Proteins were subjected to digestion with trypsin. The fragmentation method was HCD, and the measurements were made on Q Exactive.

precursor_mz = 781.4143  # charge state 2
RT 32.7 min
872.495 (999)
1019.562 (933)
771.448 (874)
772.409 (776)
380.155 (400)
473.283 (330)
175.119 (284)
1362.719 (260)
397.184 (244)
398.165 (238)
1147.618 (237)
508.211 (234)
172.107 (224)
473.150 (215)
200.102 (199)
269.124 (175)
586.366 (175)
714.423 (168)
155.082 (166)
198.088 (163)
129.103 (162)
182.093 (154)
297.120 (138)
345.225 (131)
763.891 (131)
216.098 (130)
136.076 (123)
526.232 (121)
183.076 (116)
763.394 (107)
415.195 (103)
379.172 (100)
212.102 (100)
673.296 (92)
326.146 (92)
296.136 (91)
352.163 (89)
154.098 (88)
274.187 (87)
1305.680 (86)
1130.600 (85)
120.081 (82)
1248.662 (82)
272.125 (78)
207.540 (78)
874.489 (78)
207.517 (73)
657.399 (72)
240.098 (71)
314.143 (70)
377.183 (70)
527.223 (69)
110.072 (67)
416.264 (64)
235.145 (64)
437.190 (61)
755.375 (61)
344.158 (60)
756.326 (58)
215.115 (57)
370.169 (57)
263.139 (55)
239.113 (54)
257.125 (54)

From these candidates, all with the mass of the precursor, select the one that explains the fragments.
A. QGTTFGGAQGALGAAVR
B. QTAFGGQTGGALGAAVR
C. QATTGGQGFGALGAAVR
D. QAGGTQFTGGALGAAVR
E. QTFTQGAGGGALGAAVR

The answer is QAGGTQFTGGALGAAVR, option D. Matched fragment ions of the b and y series: 8 for A, 10 for B, 10 for C, 19 for D and 10 for E.

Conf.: confident, 99%
Peak labels:
120.081  imm. F
172.107  a2
175.119  y1
182.093  b2-18
183.076  b2-17
198.088  int(GGT-18)
200.102  b2
216.098  int(GGT)
239.113  b3-18
240.098  b3-17
257.125  b3
274.187  y2
296.136  b4-18
297.120  b4-17
314.143  b4
344.158  int(GGTQ)
345.225  y3
377.183  int(TQF)
397.184  b5-18
398.165  b5-17
415.195  b5
416.264  y4
473.283  y5
526.232  b6-17
586.366  y6
657.399  y7
673.296  b7-17
714.423  y8
771.448  y9
772.409  parent-18^2
872.495  y10
1019.562  y11
1130.600  y12-17
1147.618  y12
1248.662  y13
1305.680  y14
1362.719  y15